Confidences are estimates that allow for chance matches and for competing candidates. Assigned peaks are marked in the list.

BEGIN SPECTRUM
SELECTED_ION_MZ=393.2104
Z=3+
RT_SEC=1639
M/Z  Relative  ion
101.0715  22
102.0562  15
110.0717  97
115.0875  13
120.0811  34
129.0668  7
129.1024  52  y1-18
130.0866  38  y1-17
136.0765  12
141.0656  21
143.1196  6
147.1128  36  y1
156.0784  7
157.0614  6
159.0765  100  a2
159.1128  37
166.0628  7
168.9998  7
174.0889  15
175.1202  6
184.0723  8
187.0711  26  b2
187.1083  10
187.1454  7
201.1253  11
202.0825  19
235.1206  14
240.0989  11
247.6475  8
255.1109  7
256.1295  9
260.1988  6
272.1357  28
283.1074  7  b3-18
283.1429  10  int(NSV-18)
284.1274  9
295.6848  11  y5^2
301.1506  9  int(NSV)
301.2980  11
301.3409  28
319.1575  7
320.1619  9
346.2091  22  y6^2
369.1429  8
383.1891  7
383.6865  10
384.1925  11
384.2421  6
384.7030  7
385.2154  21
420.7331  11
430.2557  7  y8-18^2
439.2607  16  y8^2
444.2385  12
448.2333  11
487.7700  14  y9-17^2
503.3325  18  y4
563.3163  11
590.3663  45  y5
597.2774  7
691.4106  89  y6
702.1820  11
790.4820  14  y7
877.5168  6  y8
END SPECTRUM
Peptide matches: {"DANSVTSSLRK": "near certain, 99%"}
Molecular formula: C47H84N16O19; Precursor error: -0.4 ppm; Intensity explained: 45%; Backbone bonds with an ion: 7 of 10; Protein match: eIF5-mimic protein 1 (Bzw2, Q91VK1); Protein's organism: Mus musculus; Precursor neutral mass: 1176.609 Da

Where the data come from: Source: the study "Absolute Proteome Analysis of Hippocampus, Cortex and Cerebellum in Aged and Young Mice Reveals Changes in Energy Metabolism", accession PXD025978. Material from Mus musculus was analysed. The peptides come from proteins digested with trypsin. The spectra come from Q Exactive HF, and fragmentation was by HCD.